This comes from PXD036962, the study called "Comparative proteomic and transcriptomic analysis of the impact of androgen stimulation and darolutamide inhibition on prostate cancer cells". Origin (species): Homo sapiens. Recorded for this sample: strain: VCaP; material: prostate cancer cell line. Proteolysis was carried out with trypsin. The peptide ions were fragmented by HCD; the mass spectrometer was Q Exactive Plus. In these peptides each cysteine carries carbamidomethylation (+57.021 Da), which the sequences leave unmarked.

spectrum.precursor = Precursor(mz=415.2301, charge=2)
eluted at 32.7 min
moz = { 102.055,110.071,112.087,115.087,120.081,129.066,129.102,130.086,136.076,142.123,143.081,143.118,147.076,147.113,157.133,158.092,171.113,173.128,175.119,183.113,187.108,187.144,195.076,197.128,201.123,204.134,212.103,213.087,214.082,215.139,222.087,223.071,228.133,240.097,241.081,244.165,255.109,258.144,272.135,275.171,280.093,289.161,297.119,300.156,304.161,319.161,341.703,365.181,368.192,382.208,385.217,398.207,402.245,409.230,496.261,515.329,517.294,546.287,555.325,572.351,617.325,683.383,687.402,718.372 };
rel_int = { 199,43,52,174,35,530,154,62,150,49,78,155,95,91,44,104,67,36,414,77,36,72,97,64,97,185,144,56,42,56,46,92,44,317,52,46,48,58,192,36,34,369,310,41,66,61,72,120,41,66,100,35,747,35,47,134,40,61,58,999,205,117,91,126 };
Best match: EQGLLNR (almost certain)
Chemical formula: C34H60N12O12
Calculated mass: 828.4454 Da
Explained intensity: 53%
Backbone bonds with an ion: 5 of 6
Observed mass: 828.446 Da
Peak labels:
  572.351 y5
  402.245 y3
  175.119 y1
  289.161 y2
  240.097 b2-H2O
  297.119 b3-H2O
  102.055 a1
  272.135 y2-NH3
  143.118 int GL-CO
  515.329 y4
  683.383 y6-NH3
  158.092 y1-NH3
  385.217 y3-NH3
  171.113 int GL
  555.325 y5-NH3
  241.081 b2-NH3
  112.087 imm(R-NH3)
  228.133 int LN